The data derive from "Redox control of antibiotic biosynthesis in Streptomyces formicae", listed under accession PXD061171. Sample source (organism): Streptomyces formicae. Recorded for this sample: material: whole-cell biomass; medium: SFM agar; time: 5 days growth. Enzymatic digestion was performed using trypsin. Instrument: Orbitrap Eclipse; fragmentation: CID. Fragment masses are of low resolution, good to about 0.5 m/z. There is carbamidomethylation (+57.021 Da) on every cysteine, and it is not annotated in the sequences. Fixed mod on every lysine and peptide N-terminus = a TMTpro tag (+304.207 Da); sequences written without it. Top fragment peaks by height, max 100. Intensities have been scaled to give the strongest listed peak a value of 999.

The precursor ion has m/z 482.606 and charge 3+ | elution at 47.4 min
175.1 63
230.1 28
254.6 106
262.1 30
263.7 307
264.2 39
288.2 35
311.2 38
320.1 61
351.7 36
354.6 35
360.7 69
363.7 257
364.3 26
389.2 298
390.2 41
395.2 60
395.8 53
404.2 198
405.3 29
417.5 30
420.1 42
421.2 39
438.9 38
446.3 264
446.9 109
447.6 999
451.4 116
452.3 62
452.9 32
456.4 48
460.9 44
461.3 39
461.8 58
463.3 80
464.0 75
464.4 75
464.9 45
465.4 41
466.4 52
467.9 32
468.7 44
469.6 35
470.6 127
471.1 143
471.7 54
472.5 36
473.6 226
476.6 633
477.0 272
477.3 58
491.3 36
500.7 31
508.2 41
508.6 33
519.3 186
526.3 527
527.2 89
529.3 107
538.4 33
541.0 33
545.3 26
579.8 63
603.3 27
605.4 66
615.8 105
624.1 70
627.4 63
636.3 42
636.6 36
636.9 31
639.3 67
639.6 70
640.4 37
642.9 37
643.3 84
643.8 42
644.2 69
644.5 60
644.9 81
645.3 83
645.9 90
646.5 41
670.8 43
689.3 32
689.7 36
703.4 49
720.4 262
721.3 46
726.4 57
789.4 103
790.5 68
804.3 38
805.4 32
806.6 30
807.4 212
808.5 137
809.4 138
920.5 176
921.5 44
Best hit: VSNDSIHTLR
Reliability: 0.99
PTMs: only the fixed ones
Chemical formula: C55[13C]7H105N17[15N]2O20
Calculated monoisotopic mass: 1444.7959 Da
Explained intensity: 39%
Backbone bonds with an ion: 8 of 9
Order not fixed by the main ion series: V1-S2
Peak labels:
175.1: y1
263.7: y4++
288.2: y2
363.7: y6++
389.2: y3
390.2: y3 isotope
404.2: b1 or b5++
463.3: a2
476.6: prec-H2O+++
491.3: b2
526.3: y4
527.2: y4 isotope
529.3: b7++
605.4: b3
720.4: b4
721.3: b4 isotope
726.4: y6
789.4: b5-H2O
807.4: b5
808.5: b5 isotope
920.5: b6
921.5: b6 isotope